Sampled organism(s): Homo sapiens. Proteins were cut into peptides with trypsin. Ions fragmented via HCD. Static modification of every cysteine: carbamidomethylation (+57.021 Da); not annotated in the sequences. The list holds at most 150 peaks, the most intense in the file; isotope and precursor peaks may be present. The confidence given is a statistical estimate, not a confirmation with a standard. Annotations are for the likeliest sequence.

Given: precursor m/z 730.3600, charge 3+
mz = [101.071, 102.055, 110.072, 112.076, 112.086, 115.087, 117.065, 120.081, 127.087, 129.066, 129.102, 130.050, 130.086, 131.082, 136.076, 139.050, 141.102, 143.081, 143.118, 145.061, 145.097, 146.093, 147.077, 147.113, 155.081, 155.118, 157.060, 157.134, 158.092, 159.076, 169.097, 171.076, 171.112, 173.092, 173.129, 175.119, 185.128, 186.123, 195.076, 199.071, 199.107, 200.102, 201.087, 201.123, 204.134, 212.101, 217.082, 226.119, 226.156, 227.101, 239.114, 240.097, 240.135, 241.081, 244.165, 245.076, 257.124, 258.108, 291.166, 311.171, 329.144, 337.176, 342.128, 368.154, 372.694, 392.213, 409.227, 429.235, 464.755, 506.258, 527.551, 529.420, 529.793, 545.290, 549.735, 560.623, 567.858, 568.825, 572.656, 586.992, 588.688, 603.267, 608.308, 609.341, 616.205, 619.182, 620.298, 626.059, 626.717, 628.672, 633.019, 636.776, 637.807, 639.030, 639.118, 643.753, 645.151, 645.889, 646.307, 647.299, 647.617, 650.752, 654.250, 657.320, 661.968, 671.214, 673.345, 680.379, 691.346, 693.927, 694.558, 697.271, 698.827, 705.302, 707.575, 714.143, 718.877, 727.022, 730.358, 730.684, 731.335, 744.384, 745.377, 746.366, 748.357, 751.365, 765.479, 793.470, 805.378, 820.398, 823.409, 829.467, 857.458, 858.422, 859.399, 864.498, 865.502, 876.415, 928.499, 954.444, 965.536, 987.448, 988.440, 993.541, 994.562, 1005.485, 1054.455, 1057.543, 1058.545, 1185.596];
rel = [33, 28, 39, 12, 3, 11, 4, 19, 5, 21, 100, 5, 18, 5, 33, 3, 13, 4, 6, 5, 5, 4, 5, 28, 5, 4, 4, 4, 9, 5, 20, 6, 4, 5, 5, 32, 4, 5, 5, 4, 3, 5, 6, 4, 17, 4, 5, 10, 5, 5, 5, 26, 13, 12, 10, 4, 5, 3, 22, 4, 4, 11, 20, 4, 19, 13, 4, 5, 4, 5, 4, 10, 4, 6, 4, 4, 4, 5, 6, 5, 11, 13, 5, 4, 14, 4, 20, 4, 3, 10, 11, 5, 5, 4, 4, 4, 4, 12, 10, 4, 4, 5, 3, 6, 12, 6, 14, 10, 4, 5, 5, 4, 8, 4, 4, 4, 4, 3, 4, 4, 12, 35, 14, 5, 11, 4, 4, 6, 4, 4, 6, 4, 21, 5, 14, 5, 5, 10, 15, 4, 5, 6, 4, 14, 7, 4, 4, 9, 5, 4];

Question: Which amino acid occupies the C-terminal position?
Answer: Residue: lysine (K).

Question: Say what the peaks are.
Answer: y1 at 147.113; y2 at 204.134; y3 at 291.166; y4 at 392.213; y5 at 506.258; y6 at 620.298; y7 at 748.357; y8 at 876.415; b4 at 545.290; b5 at 673.345; b5++ at 337.176; b6 at 744.384; b6++ at 372.694; b7 at 857.458; b7++ at 429.235; b8 at 928.499; b8++ at 464.755; b9 at 1057.543; b10 at 1185.596; y1-H2O at 129.102; y1-NH3 at 130.086; y2-H2O at 186.123; y6-NH3 at 603.267; y9-NH3 at 987.448; b6-CH4SO at 680.379; b7-CH4SO at 793.470; b8-CH4SO at 864.498; b9-CH4SO at 993.541; a7 at 829.467; parent+++ at 730.358; int. AEQ at 329.144; imm. Q at 101.071; imm. E at 102.055; imm. R-NH3 at 112.086; b8-CH4SO M+1 at 865.502; b9 M+1 at 1058.545

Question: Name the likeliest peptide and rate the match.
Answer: M[+15.9949]RLQQALAEQQQQNNTSGK
Assignment confidence: almost certain

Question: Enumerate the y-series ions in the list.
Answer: y1, y2, y3, y4, y5, y6, y7 and y8.

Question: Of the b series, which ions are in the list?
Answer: b4, b5, b6, b7, b8, b9 and b10.

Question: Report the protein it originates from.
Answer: Mediator of RNA polymerase II transcription subunit 31 (MED31, Q9Y3C7), residues 113 to 131.

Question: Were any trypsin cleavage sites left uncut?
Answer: 1 altogether: after R2.